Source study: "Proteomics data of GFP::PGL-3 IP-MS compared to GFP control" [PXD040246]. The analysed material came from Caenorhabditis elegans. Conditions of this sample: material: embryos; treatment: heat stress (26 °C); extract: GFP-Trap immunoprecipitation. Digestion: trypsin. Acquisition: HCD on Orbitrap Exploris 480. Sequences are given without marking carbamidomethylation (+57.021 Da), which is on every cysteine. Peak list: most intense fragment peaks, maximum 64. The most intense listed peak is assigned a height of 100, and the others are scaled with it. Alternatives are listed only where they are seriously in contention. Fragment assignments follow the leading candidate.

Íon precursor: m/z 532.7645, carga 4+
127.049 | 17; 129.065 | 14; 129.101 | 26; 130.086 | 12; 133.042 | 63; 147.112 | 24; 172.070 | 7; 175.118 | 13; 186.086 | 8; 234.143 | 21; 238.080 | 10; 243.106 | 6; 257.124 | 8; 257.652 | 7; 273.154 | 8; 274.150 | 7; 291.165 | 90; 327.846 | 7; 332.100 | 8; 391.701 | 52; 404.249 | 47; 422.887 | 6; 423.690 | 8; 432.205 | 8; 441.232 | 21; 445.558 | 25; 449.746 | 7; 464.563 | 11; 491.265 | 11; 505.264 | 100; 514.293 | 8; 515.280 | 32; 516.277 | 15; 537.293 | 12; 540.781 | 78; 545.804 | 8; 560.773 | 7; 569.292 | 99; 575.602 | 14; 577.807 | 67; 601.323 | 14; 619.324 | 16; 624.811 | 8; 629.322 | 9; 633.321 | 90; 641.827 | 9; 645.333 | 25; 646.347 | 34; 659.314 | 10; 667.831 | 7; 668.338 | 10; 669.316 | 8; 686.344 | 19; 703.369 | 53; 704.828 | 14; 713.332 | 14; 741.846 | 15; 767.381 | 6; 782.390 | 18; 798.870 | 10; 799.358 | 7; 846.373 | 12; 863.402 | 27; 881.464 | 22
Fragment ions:
mz,ion
129.065,AG internal
129.101,y1-18
130.086,y1-17
133.042,imm. C(cam)
147.112,y1
172.070,GN internal
186.086,GQ internal
234.143,y2
243.106,NQ internal
257.124,QAG internal
257.652,y5-18^2
273.154,y3-18
291.165,y3
332.100,CGN internal
391.701,b6^2
404.249,y4
423.690,y8-17^2
432.205,y8^2
441.232,b7^2
505.264,b8^2
514.293,y5-18
515.280,y5-17
540.781,b9^2
560.773,b10-17^2
569.292,b10^2
575.602,b15^3
624.811,b11-17^2
629.322,y6-17
633.321,b11^2
645.333,b5
646.347,y6
686.344,y7-17
703.369,y7
704.828,b12-17^2
713.332,b12^2
741.846,b13^2
782.390,b6
798.870,b14^2
846.373,y8-17
863.402,y8
881.464,b7
Peptide matches:
1. M[Oxidation]REIVHVQAGQCGNQIGSK (prob. 0.99)
Elemental formula: C86H146N30O29S2; Mass error: -1.1 ppm